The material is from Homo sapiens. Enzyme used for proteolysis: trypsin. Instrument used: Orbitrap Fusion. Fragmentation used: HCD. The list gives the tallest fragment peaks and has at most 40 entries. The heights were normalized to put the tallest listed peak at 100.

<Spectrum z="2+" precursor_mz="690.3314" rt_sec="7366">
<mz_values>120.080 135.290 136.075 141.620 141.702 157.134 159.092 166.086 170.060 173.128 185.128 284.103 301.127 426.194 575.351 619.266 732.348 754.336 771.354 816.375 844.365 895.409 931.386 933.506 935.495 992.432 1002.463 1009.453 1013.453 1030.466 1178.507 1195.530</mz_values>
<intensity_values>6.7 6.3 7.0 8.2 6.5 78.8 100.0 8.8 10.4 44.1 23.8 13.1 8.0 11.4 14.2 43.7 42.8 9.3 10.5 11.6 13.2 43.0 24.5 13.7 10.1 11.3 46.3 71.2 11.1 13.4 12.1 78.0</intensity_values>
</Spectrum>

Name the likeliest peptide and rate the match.
AIWNYIHC(cam)VFG
P(correct): 99%
Alternatives: none in contention

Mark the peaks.
immonium F 120.080
immonium Y 136.075
a2+ 157.134
immonium W 159.092
b2+ 185.128
int(WN) 301.127
y5+ 619.266
y6+ 732.348
y7+ 895.409
y8-NH3+ 992.432
y8+ 1009.453
y9-NH3+ 1178.507
y9+ 1195.530

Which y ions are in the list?
y5, y6, y7, y8 and y9.

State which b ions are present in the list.
b2.

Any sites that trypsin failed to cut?
Missed cleavages: none.

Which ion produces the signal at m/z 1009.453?
m/z 1009.453 is due to y8+, that is, the last 8 residues (NYIHCVFG), charge 1+.